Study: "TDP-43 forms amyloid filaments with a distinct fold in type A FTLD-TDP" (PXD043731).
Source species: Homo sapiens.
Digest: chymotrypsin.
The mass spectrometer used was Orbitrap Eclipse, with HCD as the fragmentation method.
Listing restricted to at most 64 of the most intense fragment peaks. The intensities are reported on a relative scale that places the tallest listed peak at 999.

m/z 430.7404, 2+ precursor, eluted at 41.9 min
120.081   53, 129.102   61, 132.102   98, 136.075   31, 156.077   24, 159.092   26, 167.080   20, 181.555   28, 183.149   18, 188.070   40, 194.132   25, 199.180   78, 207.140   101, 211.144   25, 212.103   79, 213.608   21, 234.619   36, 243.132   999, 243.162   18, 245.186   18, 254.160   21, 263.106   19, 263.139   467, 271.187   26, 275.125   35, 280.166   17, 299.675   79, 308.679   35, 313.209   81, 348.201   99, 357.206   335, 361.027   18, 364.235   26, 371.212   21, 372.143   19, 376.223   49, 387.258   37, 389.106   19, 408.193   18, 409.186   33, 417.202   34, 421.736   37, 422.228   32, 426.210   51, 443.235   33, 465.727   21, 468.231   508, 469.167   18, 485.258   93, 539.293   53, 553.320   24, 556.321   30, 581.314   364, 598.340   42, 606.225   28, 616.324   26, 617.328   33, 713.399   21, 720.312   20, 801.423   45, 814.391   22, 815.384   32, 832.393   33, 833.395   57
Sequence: RRGDLPF
Conf.: moderate
Peaks accounted for:
| m/z | ion |
|---|---|
| 263.14 | y2 |
| 376.22 | y3 |
| 313.21 | b2 |
| 485.26 | b4 |
| 243.13 | b4 2+ |
| 598.34 | b5 |
| 299.68 | b5 2+ |
| 348.20 | b6 2+ |
| 468.23 | b4-NH3 |
| 234.62 | b4-NH3 2+ |
| 581.31 | b5-NH3 |
| 421.74 | parent-H2O 2+ |
| 422.23 | parent-NH3 2+ |
| 183.15 | int. LP-CO |
| 211.14 | int. LP |
| 120.08 | imm. F |